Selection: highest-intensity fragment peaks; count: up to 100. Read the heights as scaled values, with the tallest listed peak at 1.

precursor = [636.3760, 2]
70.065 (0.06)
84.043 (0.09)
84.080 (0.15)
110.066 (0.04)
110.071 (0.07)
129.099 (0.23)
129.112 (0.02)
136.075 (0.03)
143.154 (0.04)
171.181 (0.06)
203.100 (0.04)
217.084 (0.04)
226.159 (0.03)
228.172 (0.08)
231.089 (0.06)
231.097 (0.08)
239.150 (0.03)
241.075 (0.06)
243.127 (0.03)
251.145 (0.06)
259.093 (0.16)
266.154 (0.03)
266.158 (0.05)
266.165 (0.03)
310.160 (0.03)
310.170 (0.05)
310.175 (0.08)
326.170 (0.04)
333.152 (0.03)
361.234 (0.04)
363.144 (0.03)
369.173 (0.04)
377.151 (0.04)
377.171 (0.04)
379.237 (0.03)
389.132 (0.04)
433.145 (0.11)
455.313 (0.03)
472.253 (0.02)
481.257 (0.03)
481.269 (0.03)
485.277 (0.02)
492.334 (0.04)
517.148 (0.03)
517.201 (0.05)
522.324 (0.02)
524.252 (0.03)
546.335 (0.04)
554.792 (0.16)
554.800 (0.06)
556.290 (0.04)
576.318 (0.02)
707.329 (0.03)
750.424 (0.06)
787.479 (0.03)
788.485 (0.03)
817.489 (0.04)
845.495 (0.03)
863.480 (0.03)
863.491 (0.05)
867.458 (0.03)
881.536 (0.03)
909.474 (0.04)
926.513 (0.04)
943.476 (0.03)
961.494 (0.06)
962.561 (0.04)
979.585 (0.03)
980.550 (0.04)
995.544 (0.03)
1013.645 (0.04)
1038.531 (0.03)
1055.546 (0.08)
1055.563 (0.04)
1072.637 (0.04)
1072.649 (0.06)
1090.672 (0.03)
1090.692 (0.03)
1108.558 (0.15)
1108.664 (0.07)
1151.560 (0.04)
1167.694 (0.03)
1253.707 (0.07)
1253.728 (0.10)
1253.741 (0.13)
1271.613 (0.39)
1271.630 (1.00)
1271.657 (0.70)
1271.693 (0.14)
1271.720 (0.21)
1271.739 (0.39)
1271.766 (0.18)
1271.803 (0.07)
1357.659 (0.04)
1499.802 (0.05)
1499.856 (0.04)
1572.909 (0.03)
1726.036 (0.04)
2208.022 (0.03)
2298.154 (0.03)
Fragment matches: 259.093 [b2] | 84.080 [imm(K-NH3)] | 84.043 [imm(E-H2O)] | 231.097 [a2] | 310.175 [y2] | 110.071 [imm(H)] | 750.424 [b6] | 1072.649 [b9-H2O] | 863.491 [b7] | 1013.645 [y8] | 962.561 [b8] | 136.075 [imm(Y)] | 1090.672 [b9] | 845.495 [b7-H2O] | 787.479 [y6] | 522.324 [y4]
Assignment: EEILHKIVKY, 90%
Formula: C60H98N14O16 | Calculated monoisotopic mass: 1270.7285 Da | Bond coverage: 6 of 9 | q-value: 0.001 | Protein: Tyrosine-protein kinase BAZ1B (BAZ1B, Q9UIG0) | Location: 1349-1358 | Measured neutral mass: 1270.737 Da

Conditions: The sample derives from Homo sapiens. The sample: strain: LCL 721.220; material: B-lymphoblast cell line; genotype: HLA-B*44:02 with tapasin; extract: MHC class I immunoaffinity purified peptides, acid eluted; fraction: 6. Which protease was used? None; the peptides were measured undigested. Spectra from TripleTOF 5600.